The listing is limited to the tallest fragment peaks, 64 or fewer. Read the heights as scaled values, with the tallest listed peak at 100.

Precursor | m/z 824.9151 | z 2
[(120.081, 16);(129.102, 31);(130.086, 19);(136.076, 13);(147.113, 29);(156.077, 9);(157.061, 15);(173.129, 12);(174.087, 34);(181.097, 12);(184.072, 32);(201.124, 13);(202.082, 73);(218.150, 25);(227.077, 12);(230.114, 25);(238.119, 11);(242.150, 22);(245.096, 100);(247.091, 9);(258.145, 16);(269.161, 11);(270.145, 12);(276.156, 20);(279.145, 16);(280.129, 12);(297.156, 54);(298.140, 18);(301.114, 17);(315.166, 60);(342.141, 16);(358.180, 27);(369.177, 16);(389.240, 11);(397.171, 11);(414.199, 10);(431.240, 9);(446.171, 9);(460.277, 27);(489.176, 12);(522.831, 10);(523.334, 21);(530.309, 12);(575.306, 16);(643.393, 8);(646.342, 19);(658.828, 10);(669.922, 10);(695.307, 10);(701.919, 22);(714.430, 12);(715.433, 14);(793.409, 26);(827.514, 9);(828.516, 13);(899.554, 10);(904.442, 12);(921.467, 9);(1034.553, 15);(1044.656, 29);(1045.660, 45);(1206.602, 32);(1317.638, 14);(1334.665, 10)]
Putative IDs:
  NSIQGDIQFADALEK, probability 0.99
Error: +3.2 ppm
Explained intensity: 53%
Backbone bonds with an ion: 12 of 14
Taxon: Vibrio anguillarum
Neutral mass: 1647.816 Da
Annotated peaks: 120.08 (F immonium); 129.10 (y1-H2O); 130.09 (y1-NH3); 147.11 (y1); 173.13 (int(SI-CO)); 174.09 (a2); 184.07 (b2-H2O); 201.12 (int(SI)); 202.08 (b2); 242.15 (int(IQ)); 258.15 (y2-H2O); 276.16 (y2); 297.16 (b3-H2O); 298.14 (b3-NH3); 301.11 (int(QGD)); 315.17 (b3); 389.24 (y3); 414.20 (int(IQGD)); 460.28 (y4); 575.31 (y5); 646.34 (y6); 658.83 (y12-H2O 2+); 793.41 (y7); 904.44 (y8-NH3); 921.47 (y8); 1034.55 (y9); 1206.60 (y11); 1317.64 (y12-NH3); 1334.67 (y12)

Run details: The sample comes from Vibrio anguillarum. The study examines how the fish pathogen Vibrio anguillarum adapts its proteome to conditions mimicking vibriosis: growth phase, oxidative stress, iron limitation and exposure to salmon serum (complement). Cell pellets and secretomes were profiled by label-free proteomics. Peptides were produced with trypsin as the protease. These are HCD spectra acquired on Q Exactive.